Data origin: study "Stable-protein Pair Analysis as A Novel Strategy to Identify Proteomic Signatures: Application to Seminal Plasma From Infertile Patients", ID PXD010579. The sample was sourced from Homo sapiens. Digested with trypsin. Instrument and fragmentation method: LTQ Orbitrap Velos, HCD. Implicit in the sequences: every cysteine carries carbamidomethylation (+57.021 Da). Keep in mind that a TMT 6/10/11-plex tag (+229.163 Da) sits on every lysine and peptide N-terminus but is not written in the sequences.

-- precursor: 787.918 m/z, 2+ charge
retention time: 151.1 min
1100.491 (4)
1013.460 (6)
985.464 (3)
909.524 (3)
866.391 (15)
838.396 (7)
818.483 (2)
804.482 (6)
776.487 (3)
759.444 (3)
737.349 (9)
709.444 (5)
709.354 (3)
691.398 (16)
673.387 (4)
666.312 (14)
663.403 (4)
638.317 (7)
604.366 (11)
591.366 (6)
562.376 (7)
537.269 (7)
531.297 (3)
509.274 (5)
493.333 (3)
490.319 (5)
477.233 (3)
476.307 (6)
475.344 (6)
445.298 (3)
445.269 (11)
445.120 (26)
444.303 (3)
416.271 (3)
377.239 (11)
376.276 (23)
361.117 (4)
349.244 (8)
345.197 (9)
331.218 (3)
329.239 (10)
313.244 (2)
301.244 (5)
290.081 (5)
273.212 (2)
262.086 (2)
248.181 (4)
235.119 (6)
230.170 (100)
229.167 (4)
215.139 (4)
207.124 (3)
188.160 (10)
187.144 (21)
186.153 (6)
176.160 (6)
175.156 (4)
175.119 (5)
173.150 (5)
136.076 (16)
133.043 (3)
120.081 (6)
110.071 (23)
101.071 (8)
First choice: FCEAEFSVK
Confidence in the match: 99%
Modifications: only the fixed ones
Theoretical neutral mass: 1573.8216 Da
Explained intensity: 47%
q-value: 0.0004
Precursor neutral mass: 1573.821 Da
Stretches of unproven order: none
Ion assignments:
1100.491 (4) = b7
1013.460 (6) = b6
985.464 (3) = a6
909.524 (3) = y6
866.391 (15) = b5
838.396 (7) = a5
818.483 (2) = none
804.482 (6) = none
776.487 (3) = none
759.444 (3) = none
737.349 (9) = b4
709.444 (5) = y4
709.354 (3) = a4
691.398 (16) = none
673.387 (4) = none
666.312 (14) = b3
663.403 (4) = none
638.317 (7) = a3
604.366 (11) = none
591.366 (6) = none
562.376 (7) = y3
537.269 (7) = b2
531.297 (3) = none
509.274 (5) = a2
493.333 (3) = none
490.319 (5) = none
477.233 (3) = none
476.307 (6) = none
475.344 (6) = y2
445.298 (3) = none
445.269 (11) = none
445.120 (26) = none
444.303 (3) = none
416.271 (3) = none
377.239 (11) = b1
376.276 (23) = y1
361.117 (4) = internal-CEA
349.244 (8) = a1
345.197 (9) = none
331.218 (3) = none
329.239 (10) = none
313.244 (2) = none
301.244 (5) = none
290.081 (5) = none
273.212 (2) = none
262.086 (2) = none
248.181 (4) = none
235.119 (6) = none
230.170 (100) = whole tag
229.167 (4) = none
215.139 (4) = none
207.124 (3) = none
188.160 (10) = none
187.144 (21) = none
186.153 (6) = none
176.160 (6) = none
175.156 (4) = none
175.119 (5) = none
173.150 (5) = none
136.076 (16) = none
133.043 (3) = immonium C(cam)
120.081 (6) = immonium F
110.071 (23) = none
101.071 (8) = none